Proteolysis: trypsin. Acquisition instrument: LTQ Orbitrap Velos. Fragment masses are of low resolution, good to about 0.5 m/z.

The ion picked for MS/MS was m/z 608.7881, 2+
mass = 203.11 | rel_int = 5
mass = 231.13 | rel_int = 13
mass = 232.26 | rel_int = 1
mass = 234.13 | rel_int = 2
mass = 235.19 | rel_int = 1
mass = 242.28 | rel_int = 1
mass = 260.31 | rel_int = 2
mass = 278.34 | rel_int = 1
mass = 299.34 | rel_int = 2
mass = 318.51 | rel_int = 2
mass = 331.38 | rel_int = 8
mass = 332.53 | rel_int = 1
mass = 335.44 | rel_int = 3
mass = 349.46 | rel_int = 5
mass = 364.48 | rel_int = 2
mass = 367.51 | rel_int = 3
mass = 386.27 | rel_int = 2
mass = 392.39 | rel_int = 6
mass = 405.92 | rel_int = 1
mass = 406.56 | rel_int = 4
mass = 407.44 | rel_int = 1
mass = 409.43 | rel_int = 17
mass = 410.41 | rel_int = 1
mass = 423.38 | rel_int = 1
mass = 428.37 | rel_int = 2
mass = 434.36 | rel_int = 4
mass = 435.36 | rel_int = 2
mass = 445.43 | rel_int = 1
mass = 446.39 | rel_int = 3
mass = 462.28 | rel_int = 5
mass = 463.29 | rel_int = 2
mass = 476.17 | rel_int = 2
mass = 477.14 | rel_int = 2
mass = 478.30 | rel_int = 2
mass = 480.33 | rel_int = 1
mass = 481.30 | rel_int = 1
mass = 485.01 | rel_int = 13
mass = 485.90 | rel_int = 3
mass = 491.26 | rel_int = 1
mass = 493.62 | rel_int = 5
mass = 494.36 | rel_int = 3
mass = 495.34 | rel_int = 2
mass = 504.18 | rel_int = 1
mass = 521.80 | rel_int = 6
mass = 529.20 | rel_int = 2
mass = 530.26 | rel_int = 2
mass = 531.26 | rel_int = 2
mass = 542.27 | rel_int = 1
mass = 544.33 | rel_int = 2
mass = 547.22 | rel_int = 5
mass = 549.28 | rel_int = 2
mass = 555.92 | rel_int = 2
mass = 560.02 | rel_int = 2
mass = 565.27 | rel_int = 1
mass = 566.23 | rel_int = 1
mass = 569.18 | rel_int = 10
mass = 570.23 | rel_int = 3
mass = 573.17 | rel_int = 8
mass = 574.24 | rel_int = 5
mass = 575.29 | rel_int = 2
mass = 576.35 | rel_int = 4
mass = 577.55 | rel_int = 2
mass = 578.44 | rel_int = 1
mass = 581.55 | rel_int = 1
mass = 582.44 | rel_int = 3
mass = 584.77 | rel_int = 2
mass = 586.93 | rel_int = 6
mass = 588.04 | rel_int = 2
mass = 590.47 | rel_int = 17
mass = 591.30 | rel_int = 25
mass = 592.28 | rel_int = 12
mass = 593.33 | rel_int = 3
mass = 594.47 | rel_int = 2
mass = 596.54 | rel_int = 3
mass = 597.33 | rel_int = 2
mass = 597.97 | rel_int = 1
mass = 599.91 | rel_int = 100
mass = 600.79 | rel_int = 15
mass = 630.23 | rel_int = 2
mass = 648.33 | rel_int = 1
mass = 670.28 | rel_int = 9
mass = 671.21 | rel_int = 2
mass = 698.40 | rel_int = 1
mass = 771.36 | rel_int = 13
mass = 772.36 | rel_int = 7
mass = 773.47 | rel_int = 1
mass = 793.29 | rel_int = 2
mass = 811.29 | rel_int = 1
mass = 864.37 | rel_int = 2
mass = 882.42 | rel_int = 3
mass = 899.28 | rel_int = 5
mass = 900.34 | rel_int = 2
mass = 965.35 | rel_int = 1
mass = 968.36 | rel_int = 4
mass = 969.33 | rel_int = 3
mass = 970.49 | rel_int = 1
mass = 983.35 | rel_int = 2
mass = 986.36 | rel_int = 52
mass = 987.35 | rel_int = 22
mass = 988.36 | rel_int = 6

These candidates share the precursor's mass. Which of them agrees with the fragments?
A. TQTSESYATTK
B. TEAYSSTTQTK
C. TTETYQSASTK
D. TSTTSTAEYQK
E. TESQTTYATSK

E; TESQTTYATSK.

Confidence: very strong
Fragment assignments: 203.11 [a(2)], 231.13 [b(2)], 234.13 [y(2)], 493.62 [y(9)++], 547.22 [b(5)], 569.18 [y(5)], 570.23 [y(5) iso1], 599.91 [precursor-H2O++], 630.23 [b(6)-H2O], 670.28 [y(6)], 671.21 [y(6) iso1], 771.36 [y(7)], 772.36 [y(7) iso1], 899.28 [y(8)], 900.34 [y(8) iso1], 968.36 [y(9)-H2O], 986.36 [y(9)], 987.35 [y(9) iso1]